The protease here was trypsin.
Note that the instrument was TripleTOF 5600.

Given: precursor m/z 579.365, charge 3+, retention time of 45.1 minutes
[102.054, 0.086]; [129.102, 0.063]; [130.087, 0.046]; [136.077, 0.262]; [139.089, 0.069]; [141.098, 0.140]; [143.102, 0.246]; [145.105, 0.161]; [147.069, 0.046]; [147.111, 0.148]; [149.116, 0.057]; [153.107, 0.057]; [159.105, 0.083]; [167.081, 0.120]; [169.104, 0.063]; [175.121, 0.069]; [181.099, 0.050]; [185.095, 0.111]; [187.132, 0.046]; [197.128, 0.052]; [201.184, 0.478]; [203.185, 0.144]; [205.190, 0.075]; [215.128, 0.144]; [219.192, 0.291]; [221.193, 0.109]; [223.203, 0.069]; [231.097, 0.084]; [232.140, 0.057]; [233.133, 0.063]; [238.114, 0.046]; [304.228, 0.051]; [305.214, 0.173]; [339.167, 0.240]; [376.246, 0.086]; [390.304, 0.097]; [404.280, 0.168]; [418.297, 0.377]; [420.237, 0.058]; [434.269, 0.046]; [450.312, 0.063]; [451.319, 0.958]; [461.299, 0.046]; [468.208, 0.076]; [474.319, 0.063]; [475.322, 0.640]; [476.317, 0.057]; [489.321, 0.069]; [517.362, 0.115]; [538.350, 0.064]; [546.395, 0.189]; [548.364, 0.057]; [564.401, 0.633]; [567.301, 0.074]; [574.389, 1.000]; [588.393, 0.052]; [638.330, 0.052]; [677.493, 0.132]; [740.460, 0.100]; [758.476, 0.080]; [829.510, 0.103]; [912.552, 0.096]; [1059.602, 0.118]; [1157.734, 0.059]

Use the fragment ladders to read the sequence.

The neutral mass is 1735.073 Da for the 3+ precursor at m/z 579.365.

y ladder, starting at 19.018 for water plus a proton, read from the C-terminus:
y1 451.319: +432.301 = K(+304.21)
y2 564.401: +113.082 = L/I
y3 677.493: +113.092 = L/I
Going from the last y ion to the whole peptide (MH+): 1058.59 = a stretch that the mass alone does not identify

b ions in order from the N-terminus, measured from a proton (1.007):
b1 418.297: +417.290 = L/I with the terminal +304.21
b2 475.322: +57.025 = G
b3 574.389: +99.067 = V
b5 758.476: +184.087 = a gap that fits P + S (order open)
b6 829.510: +71.034 = A
b8 1059.602: +230.092 = a gap that fits E + T, or M + V (order open)
Remaining mass between the last b ion and MH+ - H2O: 658.47 = a stretch that the mass alone does not identify

Combined: (+304.21)-LGV[184.087 Da]A[230.092 Da]LLK(+304.21). These steps give only the mass of each gap. Each L may be isoleucine.

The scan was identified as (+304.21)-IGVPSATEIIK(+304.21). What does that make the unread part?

184.087: PS, 184.085 by calculation
230.092: TE, 230.090 by calculation
The peptide's calculated mass is 1735.070 Da.

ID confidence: 0.99
Fragment assignments:
imm(E): 102.054
internal VP: 197.128
internal TE: 231.097
intact tag: 305.214
a1: 390.304
b1: 418.297
y1: 451.319
b2: 475.322
a3: 546.395
y2: 564.401
b3: 574.389
y3: 677.493
b5-H2O: 740.460
b5: 758.476
b6: 829.510
b7-H2O: 912.552
b8: 1059.602